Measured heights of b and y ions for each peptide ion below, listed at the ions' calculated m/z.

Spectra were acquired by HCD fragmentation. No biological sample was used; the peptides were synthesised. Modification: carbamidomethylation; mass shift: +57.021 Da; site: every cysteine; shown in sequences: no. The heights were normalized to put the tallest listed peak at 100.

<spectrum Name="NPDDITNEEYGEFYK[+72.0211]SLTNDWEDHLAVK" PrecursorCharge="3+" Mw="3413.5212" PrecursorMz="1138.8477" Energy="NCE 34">
<MZ>147.113 212.103 246.181 317.218 327.130 430.302 442.157 555.241 567.361 656.289 682.388 811.431 997.510 1028.417 1112.531 1112.537 1226.580 1327.628 1430.651 1440.712 1527.744 1727.860</MZ>
<i>55 29 41 58 16 35 100 45 72 12 30 26 71 30 41 41 58 96 24 30 88 34</i>
<annotation>"y1" "b2" "y2" "y3" "b3" "y4" "b4" "b5" "y5" "b6" "y6" "y7" "y8" "b9" "y18++" "y9" "y10" "y11" "y23++" "y12" "y13" "y14"</annotation>
</spectrum>

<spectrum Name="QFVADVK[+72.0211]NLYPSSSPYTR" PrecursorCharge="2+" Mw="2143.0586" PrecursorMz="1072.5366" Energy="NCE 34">
<MZ>175.119 276.134 276.167 375.203 439.230 446.240 536.283 561.267 623.315 710.347 761.383 797.379 894.432 1057.495 1170.579 1284.622 1484.738 1583.806 1698.833 1769.870</MZ>
<i>32 34 4 29 3 4 17 8 9 6 3 5 100 52 13 25 16 8 5 4</i>
<annotation>"y1" "b2" "y2" "b3" "y3" "b4" "y4" "b5" "y5" "y6" "b13++" "y7" "y8" "y9" "y10" "y11" "y12" "y13" "y14" "y15"</annotation>
</spectrum>

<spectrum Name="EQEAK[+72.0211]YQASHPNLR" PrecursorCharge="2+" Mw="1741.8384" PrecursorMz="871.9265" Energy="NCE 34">
<MZ>175.119 258.108 288.203 387.151 402.246 458.188 475.217 499.299 636.358 643.336 658.304 678.855 723.390 743.376 794.427 922.485 1085.549 1285.665 1356.702 1485.745</MZ>
<i>15 20 4 11 7 4 2 85 26 5 7 4 35 4 47 55 100 36 23 21</i>
<annotation>"y1" "b2" "y2" "b3" "y3" "b4" "b7++" "y4" "y5" "y10++" "b5" "y11++" "y6" "y12++" "y7" "y8" "y9" "y10" "y11" "y12"</annotation>
</spectrum>

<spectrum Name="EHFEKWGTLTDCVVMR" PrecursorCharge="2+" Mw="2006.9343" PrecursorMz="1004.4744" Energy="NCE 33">
<MZ>175.119 306.159 405.228 414.177 504.296 664.327 779.354 880.402 939.953 993.486 1094.533 1151.555 1337.634</MZ>
<i>34 9 12 7 7 59 9 21 7 18 23 100 65</i>
<annotation>"y1" "y2" "y3" "b3" "y4" "y5" "y6" "y7" "y15++" "y8" "y9" "y10" "y11"</annotation>
</spectrum>

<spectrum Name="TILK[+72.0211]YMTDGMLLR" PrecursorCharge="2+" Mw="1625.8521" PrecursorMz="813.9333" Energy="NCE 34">
<MZ>175.119 215.139 288.203 328.223 401.287 528.339 532.328 589.349 650.325 691.403 704.376 805.424 936.464 1099.527 1299.644 1412.728</MZ>
<i>28 35 28 7 5 5 1 44 1 2 9 27 50 100 36 24</i>
<annotation>"y1" "b2" "y2" "b3" "y3" "b4" "y4" "y5" "y10++" "b5" "y6" "y7" "y8" "y9" "y10" "y11"</annotation>
</spectrum>

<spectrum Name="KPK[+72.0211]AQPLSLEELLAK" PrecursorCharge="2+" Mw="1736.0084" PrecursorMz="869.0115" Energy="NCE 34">
<MZ>147.113 218.150 226.155 331.234 426.271 444.318 461.771 497.308 518.313 573.361 582.835 625.367 647.356 804.964 835.504 922.536 1035.620 1112.656 1164.662 1293.705 1311.752 1406.789 1511.868 1519.873</MZ>
<i>96 100 23 29 15 25 14 33 16 12 29 66 35 21 33 25 19 83 16 59 30 58 17 18</i>
<annotation>"y1" "y2" "b2" "y3" "b3" "y4" "b8++" "b4" "b9++" "y5" "b10++" "b5" "b11++" "y14++" "b7" "b8" "b9" "y10" "b10" "b11" "y12" "b12" "y13" "b13"</annotation>
</spectrum>

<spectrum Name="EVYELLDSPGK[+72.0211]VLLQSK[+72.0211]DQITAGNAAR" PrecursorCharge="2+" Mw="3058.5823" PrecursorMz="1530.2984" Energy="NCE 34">
<MZ>175.119 229.118 246.156 317.193 392.182 431.236 488.258 521.224 559.295 634.308 660.342 747.392 773.426 862.419 901.485 949.451 1016.512 1056.076 1216.628 1303.642 1303.660 1402.710 1431.719 1544.803 1657.887 1756.937 1756.955</MZ>
<i>25 36 15 15 34 11 66 66 41 51 100 17 28 7 85 11 43 6 30 84 84 4 56 57 71 31 31</i>
<annotation>"y1" "b2" "y2" "y3" "b3" "y4" "y5" "b4" "y6" "b5" "y7" "b6" "y8" "b7" "y9" "b8" "y10" "y19++" "y11" "b11" "y12" "b12" "y13" "y14" "y15" "b15" "y16"</annotation>
</spectrum>

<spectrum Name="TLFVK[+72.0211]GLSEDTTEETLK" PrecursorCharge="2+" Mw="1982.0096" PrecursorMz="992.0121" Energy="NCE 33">
<MZ>147.113 215.139 260.197 361.245 362.207 461.276 490.287 619.330 661.392 720.377 761.878 821.425 936.452 1065.495 1152.527 1265.611 1322.632 1522.748 1621.817 1768.885</MZ>
<i>9 82 5 15 73 14 15 12 3 13 4 18 19 18 55 19 100 39 9 3</i>
<annotation>"y1" "b2" "y2" "y3" "b3" "b4" "y4" "y5" "b5" "y6" "y13++" "y7" "y8" "y9" "y10" "y11" "y12" "y13" "y14" "y15"</annotation>
</spectrum>

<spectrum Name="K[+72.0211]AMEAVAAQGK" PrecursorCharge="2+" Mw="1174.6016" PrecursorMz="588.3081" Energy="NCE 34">
<MZ>147.113 204.134 272.160 302.144 332.193 387.197 403.201 403.230 474.267 573.336 603.281 644.373 702.349 773.415 844.423 904.456 975.493</MZ>
<i>6 24 71 2 26 1 55 34 51 29 6 51 3 48 1 100 43</i>
<annotation>"y1" "y2" "b2" "b5++" "y3" "b7++" "b3" "y4" "y5" "y6" "b5" "y7" "b6" "y8" "b8" "y9" "y10"</annotation>
</spectrum>

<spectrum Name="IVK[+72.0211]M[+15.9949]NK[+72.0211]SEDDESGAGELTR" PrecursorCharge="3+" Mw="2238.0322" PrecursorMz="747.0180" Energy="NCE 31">
<MZ>175.119 213.160 276.167 389.251 395.706 413.276 437.739 460.228 518.293 560.311 575.315 639.776 646.352 674.354 703.373 790.405 861.380 874.470 919.448 961.502 1032.968 1034.475 1090.545 1149.502 1205.572 1278.544 1320.599 1365.576</MZ>
<i>30 18 14 23 3 20 14 1 13 8 96 5 42 11 100 88 2 30 25 12 5 14 7 25 8 5 4 7</i>
<annotation>"y1" "b2" "y2" "y3" "y8++" "b3" "b6++" "y9++" "y4" "b4" "y5" "y12++" "y6" "b5" "y7" "y8" "b15++" "b6" "y9" "b7" "b18++" "y10" "b8" "y11" "b9" "y12" "b10" "y13"</annotation>
</spectrum>

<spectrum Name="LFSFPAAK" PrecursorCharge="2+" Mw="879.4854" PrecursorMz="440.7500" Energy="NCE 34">
<MZ>147.113 218.150 261.160 289.187 348.192 386.240 533.308 620.340 767.409</MZ>
<i>10 23 9 8 1 100 11 40 17</i>
<annotation>"y1" "y2" "b2" "y3" "b3" "y4" "y5" "y6" "y7"</annotation>
</spectrum>